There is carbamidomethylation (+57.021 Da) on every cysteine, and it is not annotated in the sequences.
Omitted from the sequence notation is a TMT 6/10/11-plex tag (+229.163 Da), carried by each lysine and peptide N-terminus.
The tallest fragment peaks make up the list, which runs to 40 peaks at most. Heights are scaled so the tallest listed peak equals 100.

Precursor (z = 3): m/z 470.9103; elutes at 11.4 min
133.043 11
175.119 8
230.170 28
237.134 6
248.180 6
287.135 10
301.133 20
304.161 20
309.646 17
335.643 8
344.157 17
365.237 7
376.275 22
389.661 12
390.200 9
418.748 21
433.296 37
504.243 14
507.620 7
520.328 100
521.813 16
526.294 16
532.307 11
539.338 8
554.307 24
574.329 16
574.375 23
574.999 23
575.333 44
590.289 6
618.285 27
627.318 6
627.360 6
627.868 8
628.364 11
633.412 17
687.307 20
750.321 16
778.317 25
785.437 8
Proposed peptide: CNNCLSGK
How sure: 99%
PTMs: only the fixed ones
Elemental formula: C51[13C]8H101N15[15N]2O18S2
Calculated monoisotopic mass: 1409.7161 Da
Precursor mass error: -5.0 ppm
Matched intensity: 44%
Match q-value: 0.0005
Protein match: L-arabinitol 4-dehydrogenase (CTHT_0073860, G0SHY8)
Measured neutral mass: 1409.709 Da
Residues whose order the peaks leave open: none
Fragment ions: y3 = 520.328 | y2 = 433.296 | tag ion = 230.170 | b3 = 618.285 | b4 = 778.317 | y1 = 376.275 | y4 = 633.412 | a4 = 750.321 | b2 = 504.243 | imm C(cam) = 133.043 | b1 = 390.200 | a3 = 590.289

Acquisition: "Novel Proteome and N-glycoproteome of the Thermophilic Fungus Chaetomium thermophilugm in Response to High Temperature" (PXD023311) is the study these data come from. In terms of species, the sample is from Thermochaetoides thermophila. Proteins were subjected to digestion with trypsin. Instrument and fragmentation method: Q Exactive Plus, HCD.